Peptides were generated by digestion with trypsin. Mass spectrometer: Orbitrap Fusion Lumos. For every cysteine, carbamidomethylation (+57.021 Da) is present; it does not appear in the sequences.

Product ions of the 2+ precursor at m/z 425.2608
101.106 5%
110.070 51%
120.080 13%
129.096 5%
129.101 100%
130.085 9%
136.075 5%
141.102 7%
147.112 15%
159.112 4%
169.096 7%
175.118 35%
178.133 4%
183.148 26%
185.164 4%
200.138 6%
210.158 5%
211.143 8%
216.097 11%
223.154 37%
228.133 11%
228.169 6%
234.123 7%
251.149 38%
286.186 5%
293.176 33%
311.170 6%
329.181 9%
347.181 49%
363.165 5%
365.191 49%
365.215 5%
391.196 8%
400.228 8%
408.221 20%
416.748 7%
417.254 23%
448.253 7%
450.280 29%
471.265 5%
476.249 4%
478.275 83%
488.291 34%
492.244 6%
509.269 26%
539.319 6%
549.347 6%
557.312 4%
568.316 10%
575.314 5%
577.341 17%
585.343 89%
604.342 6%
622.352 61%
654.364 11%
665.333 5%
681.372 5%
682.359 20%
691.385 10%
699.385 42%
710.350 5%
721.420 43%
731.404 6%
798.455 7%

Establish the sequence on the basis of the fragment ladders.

Given a precursor m/z of 425.2608 and a charge of 2+, the neutral mass equals 848.507 Da.

y series, read from the C-terminus, beginning at water plus a proton (19.018):
y1 147.112: +128.094 = K
y3 408.221: +261.109 = a gap that may be F + N (this step gives no order)
y4 509.269: +101.048 = T
y5 622.352: +113.083 = L/I
y6 721.420: +99.068 = V
Spacing between the final y ion and MH+: 128.09 = K

The steps fix KVLT[261.109 Da]K, where a mass stands for residues that they leave open. Mass does not tell L from I, so L stands for either.

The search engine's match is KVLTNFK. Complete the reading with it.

NF weighs 261.111, for the gap of 261.109.
Whole peptide: calculated 848.512 Da, measured 848.507.

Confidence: confident
Assigned peaks:
ion	m/z
a1	101.106
F immonium	120.080
y1-18	129.101
y1-17	130.085
y1	147.112
b2-18	210.158
b2-17	211.143
b2	228.169
int LTN-18	311.170
int LTN	329.181
int TNF	363.165
y3-17	391.196
y3	408.221
parent-17^2	416.748
int LTNF	476.249
y4-17	492.244
y4	509.269
b5-17	539.319
y5-18	604.342
y5	622.352
y6	721.420